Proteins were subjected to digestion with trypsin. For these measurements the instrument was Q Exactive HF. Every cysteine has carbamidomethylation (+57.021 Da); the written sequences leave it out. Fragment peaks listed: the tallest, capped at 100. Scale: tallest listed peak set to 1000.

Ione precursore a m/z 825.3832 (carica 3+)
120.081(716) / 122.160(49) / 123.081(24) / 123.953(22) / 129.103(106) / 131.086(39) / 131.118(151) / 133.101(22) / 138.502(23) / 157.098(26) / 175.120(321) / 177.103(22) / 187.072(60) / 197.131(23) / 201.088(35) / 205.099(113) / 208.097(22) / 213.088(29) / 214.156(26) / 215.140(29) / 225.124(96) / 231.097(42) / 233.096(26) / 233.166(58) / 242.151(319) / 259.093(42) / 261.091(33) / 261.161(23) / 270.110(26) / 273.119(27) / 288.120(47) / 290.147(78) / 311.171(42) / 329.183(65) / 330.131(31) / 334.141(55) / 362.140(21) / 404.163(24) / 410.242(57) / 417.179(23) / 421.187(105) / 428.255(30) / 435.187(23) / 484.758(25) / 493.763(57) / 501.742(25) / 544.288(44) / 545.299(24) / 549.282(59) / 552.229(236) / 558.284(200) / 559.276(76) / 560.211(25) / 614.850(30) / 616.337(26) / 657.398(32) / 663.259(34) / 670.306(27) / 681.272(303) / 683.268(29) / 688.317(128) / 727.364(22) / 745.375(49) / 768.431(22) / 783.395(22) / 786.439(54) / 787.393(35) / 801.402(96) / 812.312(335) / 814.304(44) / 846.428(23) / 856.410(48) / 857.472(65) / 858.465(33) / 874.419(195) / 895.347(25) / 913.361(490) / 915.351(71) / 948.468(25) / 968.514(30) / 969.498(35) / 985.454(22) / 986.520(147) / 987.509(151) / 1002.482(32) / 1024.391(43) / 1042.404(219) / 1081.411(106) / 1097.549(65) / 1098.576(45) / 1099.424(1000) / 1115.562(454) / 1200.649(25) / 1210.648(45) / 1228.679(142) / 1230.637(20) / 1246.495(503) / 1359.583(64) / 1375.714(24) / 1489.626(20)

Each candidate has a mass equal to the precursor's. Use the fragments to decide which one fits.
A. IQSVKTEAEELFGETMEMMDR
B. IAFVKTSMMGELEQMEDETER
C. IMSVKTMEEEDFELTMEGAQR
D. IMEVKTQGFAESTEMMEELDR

Chosen: A (IQSVKTEAEELFGETMEMMDR).

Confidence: 0.99
Ions assigned:
| m/z | ion |
|---|---|
| 175.120 | y1 |
| 290.147 | y2 |
| 421.187 | y3 |
| 552.229 | y4 |
| 681.272 | y5 |
| 812.312 | y6 |
| 913.361 | y7 |
| 1042.404 | y8 |
| 1099.424 | y9 |
| 1246.495 | y10 |
| 1359.583 | y11 |
| 242.151 | b2 |
| 329.183 | b3 |
| 428.255 | b4 |
| 657.398 | b6 |
| 786.439 | b7 |
| 857.472 | b8 |
| 986.520 | b9 |
| 493.763 | b9^2+ |
| 1115.562 | b10 |
| 558.284 | b10^2+ |
| 1375.714 | b12 |
| 273.119 | y2-NH3 |
| 404.163 | y3-NH3 |
| 663.259 | y5-H2O |
| 895.347 | y7-H2O |
| 1024.391 | y8-H2O |
| 1081.411 | y9-H2O |
| 225.124 | b2-NH3 |
| 311.171 | b3-H2O |
| 410.242 | b4-H2O |
| 768.431 | b7-H2O |
| 968.514 | b9-H2O |
| 969.498 | b9-NH3 |
| 484.758 | b9-H2O^2+ |
| 1097.549 | b10-H2O |
| 549.282 | b10-H2O^2+ |
| 214.156 | a2 |
| 177.103 | internal-FG-CO |
| 187.072 | internal-GE |
| 201.088 | internal-EA |
| 205.099 | internal-FG |
| 213.088 | internal-TE-H2O |
| 231.097 | internal-TE |
| 233.096 | internal-TM |
| 233.166 | internal-LF-CO |
| 259.093 | internal-EE |
| 261.091 | internal-ME |
| 261.161 | internal-LF |
| 270.110 | internal-GET-H2O |
| 288.120 | internal-GET |
| 330.131 | internal-EAE |
| 334.141 | internal-FGE |
| 362.140 | internal-ETM |
| 435.187 | internal-FGET |
| 120.081 | immonium F |